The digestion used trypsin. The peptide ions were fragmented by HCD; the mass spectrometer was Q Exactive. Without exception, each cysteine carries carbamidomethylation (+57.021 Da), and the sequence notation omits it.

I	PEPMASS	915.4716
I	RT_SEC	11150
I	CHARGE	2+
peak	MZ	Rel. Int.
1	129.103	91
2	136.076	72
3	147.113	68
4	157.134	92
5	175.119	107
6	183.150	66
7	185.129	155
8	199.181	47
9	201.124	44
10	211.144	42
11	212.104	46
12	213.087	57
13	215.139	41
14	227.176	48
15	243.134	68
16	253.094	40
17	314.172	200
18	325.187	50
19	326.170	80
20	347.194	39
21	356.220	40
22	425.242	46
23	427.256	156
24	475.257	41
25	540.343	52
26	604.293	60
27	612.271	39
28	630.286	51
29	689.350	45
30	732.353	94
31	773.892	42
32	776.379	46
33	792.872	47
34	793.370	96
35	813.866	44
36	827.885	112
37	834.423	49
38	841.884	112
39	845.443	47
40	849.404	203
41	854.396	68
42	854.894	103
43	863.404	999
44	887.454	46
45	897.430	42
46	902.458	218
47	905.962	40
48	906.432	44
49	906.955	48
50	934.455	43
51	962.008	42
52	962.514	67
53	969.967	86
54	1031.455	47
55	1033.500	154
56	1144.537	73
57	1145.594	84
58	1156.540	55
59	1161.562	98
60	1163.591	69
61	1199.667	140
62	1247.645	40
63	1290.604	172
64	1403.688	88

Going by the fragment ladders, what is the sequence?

Precursor record: m/z 915.4716 | charge 2+ | neutral mass 1828.929 Da.

From a start of water plus a proton (19.018), the y ions read from the C-terminal end:
y1 147.113: +128.095 = K
y3 347.194: +200.081 = a gap, perhaps A + E
y4 475.257: +128.063 = Q
y5 604.293: +129.036 = E
y6 732.353: +128.060 = Q
y7 845.443: +113.090 = L/I
y8 902.458: +57.015 = G
y9 1033.500: +131.042 = M
y10 1161.562: +128.062 = Q
y11 1290.604: +129.042 = E
y12 1403.688: +113.084 = L/I
How far from the last y ion to MH+? 426.25 = an open gap

b ions: N-terminus first, starting mass one proton (1.007):
b2 185.129: +184.122 = a gap, perhaps A + L/I
b3 314.172: +129.043 = E
b4 427.256: +113.084 = L/I
b5 540.343: +113.087 = L/I

From these steps alone: (184.122 Da)ELLEQMGLQEQ(200.081 Da)K. Read L as L or I.

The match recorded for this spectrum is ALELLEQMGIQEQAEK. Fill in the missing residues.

184.122 Da is AL, whose residues add up to 184.121.
200.081 Da is AE, whose residues add up to 200.080.
Total: 1828.924 Da calculated, 1828.929 Da from the precursor.

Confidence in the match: 0.99
Assignments:
  147.113 y1
  347.194 y3
  475.257 y4
  604.293 y5
  732.353 y6
  845.443 y7
  902.458 y8
  1033.500 y9
  1161.562 y10
  1290.604 y11
  1403.688 y12
  185.129 b2
  314.172 b3
  427.256 b4
  540.343 b5
  129.103 y1-H2O
  1144.537 y10-NH3
  157.134 a2
  906.955 parent-NH3++
  356.220 internal LEL